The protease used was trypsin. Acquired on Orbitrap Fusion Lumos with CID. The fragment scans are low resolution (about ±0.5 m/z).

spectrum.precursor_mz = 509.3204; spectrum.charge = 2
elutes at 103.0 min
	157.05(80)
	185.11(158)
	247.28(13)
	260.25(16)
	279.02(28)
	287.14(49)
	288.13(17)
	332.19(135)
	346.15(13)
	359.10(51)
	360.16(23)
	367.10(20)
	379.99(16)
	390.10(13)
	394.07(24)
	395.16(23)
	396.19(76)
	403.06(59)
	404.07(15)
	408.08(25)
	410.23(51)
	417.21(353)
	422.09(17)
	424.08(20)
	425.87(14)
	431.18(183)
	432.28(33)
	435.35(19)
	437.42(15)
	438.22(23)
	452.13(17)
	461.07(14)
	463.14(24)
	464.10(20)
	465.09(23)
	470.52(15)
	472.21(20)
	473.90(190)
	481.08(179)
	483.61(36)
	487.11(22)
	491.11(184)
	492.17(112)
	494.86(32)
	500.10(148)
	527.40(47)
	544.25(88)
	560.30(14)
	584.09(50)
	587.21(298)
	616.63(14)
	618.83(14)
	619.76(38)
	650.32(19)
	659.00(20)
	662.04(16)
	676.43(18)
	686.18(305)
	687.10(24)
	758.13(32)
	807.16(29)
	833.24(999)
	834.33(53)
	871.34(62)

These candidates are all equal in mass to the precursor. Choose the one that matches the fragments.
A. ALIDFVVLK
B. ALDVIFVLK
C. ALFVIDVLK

ALFVIDVLK, labeled C. Compare the matched b and y ions: 10 for A, 11 for B and 14 for C.

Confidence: 99%
Peak annotations:
157.05	a2
185.11	b2
332.19	b3
359.10	y3
417.21	y7++
431.18	b4
432.28	b4 13C
473.90	y8++ or y4
500.10	prec-H2O++
544.25	b5
587.21	y5
686.18	y6
687.10	y6 13C
758.13	b7
833.24	y7
834.33	y7 13C
871.34	b8